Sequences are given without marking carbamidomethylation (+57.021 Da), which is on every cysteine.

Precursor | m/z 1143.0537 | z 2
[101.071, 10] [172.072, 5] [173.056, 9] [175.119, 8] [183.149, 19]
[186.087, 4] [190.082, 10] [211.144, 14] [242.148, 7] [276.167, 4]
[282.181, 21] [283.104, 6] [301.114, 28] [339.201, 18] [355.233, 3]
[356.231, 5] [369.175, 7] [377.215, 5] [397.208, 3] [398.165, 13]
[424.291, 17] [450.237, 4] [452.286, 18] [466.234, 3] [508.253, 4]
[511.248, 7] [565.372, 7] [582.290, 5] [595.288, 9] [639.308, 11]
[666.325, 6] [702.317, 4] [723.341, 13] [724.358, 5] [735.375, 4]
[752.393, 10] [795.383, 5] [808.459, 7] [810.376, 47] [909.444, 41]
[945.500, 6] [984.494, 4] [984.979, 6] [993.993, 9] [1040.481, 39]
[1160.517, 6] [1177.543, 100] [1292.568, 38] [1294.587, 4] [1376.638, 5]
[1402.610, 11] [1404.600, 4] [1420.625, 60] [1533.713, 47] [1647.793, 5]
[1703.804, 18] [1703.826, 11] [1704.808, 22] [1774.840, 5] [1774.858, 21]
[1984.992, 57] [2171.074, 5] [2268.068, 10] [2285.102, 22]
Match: DGQPLAGLIQDHMVSGASMTTR [high]
Formula: C94H157N29O33S2
Calculated mass: 2284.0940 Da
Precursor mass error: -0.5 ppm
Matched intensity: 82%
Backbone bonds with an ion: 20 of 21
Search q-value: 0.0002
Precursor neutral mass: 2284.093 Da
Residues the ladder does not order: D1-G2
Annotation:
1177.543,y11
1420.625,y13
1984.992,y19
1533.713,y14
810.376,y8
909.444,y9
1040.481,y10
1292.568,y12
301.114,b3
2285.102,precursor
282.181,int. PLA
1774.858,y17
183.149,int. PL-CO
339.201,int. QPL
452.286,int. PLAGL
211.144,int. PL
398.165,b4
723.341,y7
639.308,b7
1402.610,y13-H2O
1703.826,y16
101.071,immonium Q
752.393,b8
595.288,y5
173.056,b2
175.119,y1
511.248,b5
565.372,int. PLAGLI
242.148,int. IQ
283.104,b3-H2O
666.325,y6
1160.517,y11-NH3
377.215,y3
582.290,b6
1376.638,b13
984.494,y19-NH3 2+
508.253,y4
186.087,int. GQ
735.375,b8-NH3
276.167,y2
702.317,y13-NH3 2+
355.233,int. LIQ

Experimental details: The study provides deep-scale proteomes of cell lines used in SARS-CoV-2 research (Calu-3, Caco-2, ACE2-transfected A549 and Vero E6) and follows proteome changes in Vero E6 cells on viral infection. It also builds spectral libraries for DIA and PRM assays of SARS-CoV-2 proteins. Protein cleavage by trypsin. MS/MS acquired on Orbitrap Fusion Lumos.